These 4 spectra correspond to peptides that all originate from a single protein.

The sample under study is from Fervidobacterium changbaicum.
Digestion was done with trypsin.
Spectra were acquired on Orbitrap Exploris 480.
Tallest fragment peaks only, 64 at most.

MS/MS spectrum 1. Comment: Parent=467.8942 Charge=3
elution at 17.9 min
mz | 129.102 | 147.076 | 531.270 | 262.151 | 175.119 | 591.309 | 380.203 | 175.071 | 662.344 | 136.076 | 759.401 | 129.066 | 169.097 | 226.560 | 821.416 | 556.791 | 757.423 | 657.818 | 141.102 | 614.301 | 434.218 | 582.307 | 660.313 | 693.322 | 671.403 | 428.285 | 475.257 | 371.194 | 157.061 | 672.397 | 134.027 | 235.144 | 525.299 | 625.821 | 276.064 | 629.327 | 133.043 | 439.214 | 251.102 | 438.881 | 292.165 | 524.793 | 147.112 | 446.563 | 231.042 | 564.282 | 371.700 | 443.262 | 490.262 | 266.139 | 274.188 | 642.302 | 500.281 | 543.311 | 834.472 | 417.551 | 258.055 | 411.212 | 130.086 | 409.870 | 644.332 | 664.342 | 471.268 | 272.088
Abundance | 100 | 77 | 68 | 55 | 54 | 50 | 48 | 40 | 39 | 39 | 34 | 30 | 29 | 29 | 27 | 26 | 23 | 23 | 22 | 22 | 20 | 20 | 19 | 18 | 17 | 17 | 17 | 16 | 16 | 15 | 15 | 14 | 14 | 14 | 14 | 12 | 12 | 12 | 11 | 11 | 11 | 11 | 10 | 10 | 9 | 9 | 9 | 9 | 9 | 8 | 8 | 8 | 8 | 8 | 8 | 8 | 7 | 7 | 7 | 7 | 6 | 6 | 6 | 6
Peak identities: 175.119 -> y1 +R, 564.282 -> y4 +EM(+15.99)L, 693.322 -> y5 +E, 821.416 -> y6 +K, 411.212 -> y6 2+, 475.257 -> y7 2+ +K, 556.791 -> y8 2+ +Y, 614.301 -> y9 2+ +D, 409.870 -> y9 3+, 657.818 -> y10 2+ +S, 438.881 -> y10 3+, 175.071 -> b2 +SS, 500.281 -> y4-CH4SO, 629.327 -> y5-CH4SO, 757.423 -> y6-CH4SO, 443.262 -> y7-CH4SO 2+, 524.793 -> y8-CH4SO 2+, 582.307 -> y9-CH4SO 2+, 625.821 -> y10-CH4SO 2+, 157.061 -> b2-H2O, 272.088 -> b3-H2O, 147.076 -> a2, 446.563 -> parent-CH4SO 3+, 136.076 -> Imm-Y, 439.214 -> y10 3+ isotope, 525.299 -> y8-CH4SO 2+ isotope
Call: SSDYKKEEM(+15.99)LR (99%)

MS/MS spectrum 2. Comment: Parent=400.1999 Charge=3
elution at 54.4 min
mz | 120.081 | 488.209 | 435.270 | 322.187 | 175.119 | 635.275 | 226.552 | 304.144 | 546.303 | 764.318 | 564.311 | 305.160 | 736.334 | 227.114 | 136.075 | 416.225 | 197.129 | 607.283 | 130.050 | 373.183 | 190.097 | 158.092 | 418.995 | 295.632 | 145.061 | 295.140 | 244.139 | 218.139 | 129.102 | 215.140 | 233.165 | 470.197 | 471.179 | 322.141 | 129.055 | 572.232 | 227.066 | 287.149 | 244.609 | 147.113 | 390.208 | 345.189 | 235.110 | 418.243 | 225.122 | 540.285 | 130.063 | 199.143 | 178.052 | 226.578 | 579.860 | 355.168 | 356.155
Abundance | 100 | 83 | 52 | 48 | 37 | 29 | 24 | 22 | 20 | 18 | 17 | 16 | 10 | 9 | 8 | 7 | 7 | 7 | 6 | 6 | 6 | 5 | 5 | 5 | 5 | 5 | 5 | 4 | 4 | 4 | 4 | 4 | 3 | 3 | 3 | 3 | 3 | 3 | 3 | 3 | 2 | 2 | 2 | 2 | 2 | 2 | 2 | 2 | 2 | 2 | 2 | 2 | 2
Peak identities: 175.119 -> y1 +R, 322.187 -> y2 +F, 435.270 -> y3 +I, 218.139 -> y3 2+, 564.311 -> y4 +E, 244.139 -> b2 +SR, 373.183 -> b3 +E, 488.209 -> b4 +D, 244.609 -> b4 2+, 635.275 -> b5 +F, 764.318 -> b6 +E, 158.092 -> y1-NH3, 305.160 -> y2-NH3, 418.243 -> y3-NH3, 546.303 -> y4-H2O, 227.114 -> b2-NH3, 355.168 -> b3-H2O, 356.155 -> b3-NH3, 470.197 -> b4-H2O, 471.179 -> b4-NH3, 345.189 -> a3, 607.283 -> a5, 120.081 -> Imm-F
Call: SREDFEIFR (99%)

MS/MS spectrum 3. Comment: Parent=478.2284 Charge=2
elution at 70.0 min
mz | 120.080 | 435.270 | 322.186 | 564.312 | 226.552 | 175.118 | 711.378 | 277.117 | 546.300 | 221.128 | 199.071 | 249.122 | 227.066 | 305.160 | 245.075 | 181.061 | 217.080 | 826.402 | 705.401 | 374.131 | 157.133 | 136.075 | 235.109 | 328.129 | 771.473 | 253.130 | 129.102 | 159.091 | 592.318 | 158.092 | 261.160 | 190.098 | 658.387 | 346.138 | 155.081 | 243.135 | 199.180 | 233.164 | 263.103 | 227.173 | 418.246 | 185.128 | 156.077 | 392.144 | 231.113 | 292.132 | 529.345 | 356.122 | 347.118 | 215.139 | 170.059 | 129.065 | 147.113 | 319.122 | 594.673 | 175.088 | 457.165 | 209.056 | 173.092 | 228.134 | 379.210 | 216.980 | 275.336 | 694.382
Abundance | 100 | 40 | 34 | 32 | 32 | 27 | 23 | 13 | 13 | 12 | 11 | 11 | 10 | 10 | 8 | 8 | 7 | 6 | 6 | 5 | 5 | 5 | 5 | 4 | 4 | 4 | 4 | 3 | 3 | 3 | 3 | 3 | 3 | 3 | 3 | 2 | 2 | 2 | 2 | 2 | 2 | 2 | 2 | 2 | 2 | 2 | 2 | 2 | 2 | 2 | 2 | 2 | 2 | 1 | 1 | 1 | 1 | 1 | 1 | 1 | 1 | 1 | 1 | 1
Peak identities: 175.118 -> y1 +R, 322.186 -> y2 +F, 435.270 -> y3 +I, 564.312 -> y4 +E, 711.378 -> y5 +F, 826.402 -> y6 +D, 245.075 -> b2 +ED, 392.144 -> b3 +F, 158.092 -> y1-NH3, 305.160 -> y2-NH3, 418.246 -> y3-NH3, 546.300 -> y4-H2O, 227.066 -> b2-H2O, 374.131 -> b3-H2O, 217.080 -> a2, 215.139 -> int. EI-CO, 233.164 -> int. IF-CO, 243.135 -> int. EI, 249.122 -> int. FE-CO, 261.160 -> int. IF, 263.103 -> int. DF, 277.117 -> int. FE, 120.080 -> Imm-F
Call: EDFEIFR (99%)

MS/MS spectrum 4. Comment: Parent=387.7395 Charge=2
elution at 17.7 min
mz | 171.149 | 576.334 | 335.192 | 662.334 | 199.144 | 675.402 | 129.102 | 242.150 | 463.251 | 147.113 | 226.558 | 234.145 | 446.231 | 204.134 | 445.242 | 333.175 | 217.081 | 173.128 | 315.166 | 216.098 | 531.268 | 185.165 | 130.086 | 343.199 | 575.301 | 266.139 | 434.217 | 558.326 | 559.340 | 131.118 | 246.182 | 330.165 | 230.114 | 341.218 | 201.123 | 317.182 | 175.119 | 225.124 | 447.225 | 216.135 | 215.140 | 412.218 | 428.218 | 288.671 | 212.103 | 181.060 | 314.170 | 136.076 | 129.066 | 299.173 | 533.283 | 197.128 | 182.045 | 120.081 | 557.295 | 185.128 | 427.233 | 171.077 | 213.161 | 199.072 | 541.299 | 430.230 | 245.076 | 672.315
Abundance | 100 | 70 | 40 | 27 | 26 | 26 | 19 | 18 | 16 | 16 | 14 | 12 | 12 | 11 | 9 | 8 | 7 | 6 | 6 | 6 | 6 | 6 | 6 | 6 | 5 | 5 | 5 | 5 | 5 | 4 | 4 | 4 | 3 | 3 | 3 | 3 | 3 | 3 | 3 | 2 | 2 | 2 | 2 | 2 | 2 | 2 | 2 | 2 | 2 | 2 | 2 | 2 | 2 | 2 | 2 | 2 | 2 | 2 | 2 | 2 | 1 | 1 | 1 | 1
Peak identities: 147.113 -> y1 +K, 234.145 -> y2 +S, 335.192 -> y3 +T, 463.251 -> y4 +Q, 576.334 -> y5 +I, 288.671 -> y5 2+, 675.402 -> y6 +V, 199.144 -> b2 +VV, 129.102 -> y1-H2O, 130.086 -> y1-NH3, 216.135 -> y2-H2O, 317.182 -> y3-H2O, 445.242 -> y4-H2O, 558.326 -> y5-H2O, 171.149 -> a2, 185.165 -> int. VI-CO, 212.103 -> int. QT-H2O, 213.161 -> int. VI, 230.114 -> int. QT, 242.150 -> int. IQ, 341.218 -> int. VIQ, 343.199 -> int. IQT, 430.230 -> int. IQTS
Call: VVIQTSK (99%)

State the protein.
Peptidase M55 (CBS1_07985, A0ABX5QTF9).

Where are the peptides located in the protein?
SSDYKKEEMLR (30-40), VVIQTSK (161-167), SREDFEIFR (209-217), EDFEIFR (211-217).

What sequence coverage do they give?
Of 279 residues, they cover 27 (10%).